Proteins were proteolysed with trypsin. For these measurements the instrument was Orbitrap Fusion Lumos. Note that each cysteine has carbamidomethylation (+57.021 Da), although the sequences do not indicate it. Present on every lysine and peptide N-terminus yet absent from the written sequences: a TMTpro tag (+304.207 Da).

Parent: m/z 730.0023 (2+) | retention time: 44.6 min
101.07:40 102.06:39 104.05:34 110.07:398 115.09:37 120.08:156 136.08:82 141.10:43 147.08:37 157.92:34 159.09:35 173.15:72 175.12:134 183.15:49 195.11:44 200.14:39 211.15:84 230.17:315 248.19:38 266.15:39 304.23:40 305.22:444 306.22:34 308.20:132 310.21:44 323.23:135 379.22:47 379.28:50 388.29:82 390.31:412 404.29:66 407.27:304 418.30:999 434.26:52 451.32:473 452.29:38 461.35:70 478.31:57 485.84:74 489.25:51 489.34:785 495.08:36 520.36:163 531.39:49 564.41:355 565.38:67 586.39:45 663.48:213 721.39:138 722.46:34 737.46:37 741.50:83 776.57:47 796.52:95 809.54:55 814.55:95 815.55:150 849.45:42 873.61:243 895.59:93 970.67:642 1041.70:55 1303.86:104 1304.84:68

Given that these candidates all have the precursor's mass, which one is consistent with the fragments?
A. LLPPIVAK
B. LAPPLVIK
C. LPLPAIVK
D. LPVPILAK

(B)
b and y ions matched in the spectrum: 4 for A, 12 for B, 5 for C and 3 for D.

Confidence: confident, 99%
Fragment matches: 418.30 b1, 489.34 b2, 970.67 y6, 451.32 y1, 305.22 cleaved tag, 390.31 a1, 564.41 y2, 407.27 internal PPLV, 873.61 y5, 663.48 y3, 520.36 internal PPLVI, 308.20 internal PPL, 796.52 b5, 895.59 b6, 211.15 internal PL, 485.84 y6++, 461.35 a2, 1041.70 y7, 183.15 internal PL-CO, 586.39 b3, 310.21 internal PLV, 195.11 internal PP, 266.15 internal APP